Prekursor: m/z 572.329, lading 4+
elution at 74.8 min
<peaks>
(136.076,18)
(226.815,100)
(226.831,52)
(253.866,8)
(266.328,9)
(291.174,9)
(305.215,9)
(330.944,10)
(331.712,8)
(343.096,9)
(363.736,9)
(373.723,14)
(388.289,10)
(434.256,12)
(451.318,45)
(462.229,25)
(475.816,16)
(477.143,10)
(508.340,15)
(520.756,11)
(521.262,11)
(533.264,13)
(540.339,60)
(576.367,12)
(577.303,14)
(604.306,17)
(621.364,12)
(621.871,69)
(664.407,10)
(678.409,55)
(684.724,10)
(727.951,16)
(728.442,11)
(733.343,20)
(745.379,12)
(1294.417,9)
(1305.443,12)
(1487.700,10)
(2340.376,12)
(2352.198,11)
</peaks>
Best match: [+304.2071]-K[+304.2071]NVEYLVVEAAGETR
Estimated confidence: secure, 99%
Formula: C89[13C]14H170N22[15N]4O31
Monoisotopic mass: 2285.2876 Da
Share of listed intensity explained: 40%
Backbone bonds with an ion: 9 of 14
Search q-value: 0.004
Observed mass: 2285.287 Da
Order taken from the database: K1-V3, G12-R15
Annotation: 621.87 [b_5^2], 540.34 [b_4^2], 678.41 [b_6^2], 462.23 [y_4], 733.34 [y_7], 136.08 [Imm-Y], 604.31 [y_6], 475.82 [b_3^2], 727.95 [b_7^2], 533.26 [y_5], 305.22 [intact tag]

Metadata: The enzyme used for digestion was trypsin. Which instrument? Orbitrap Fusion Lumos.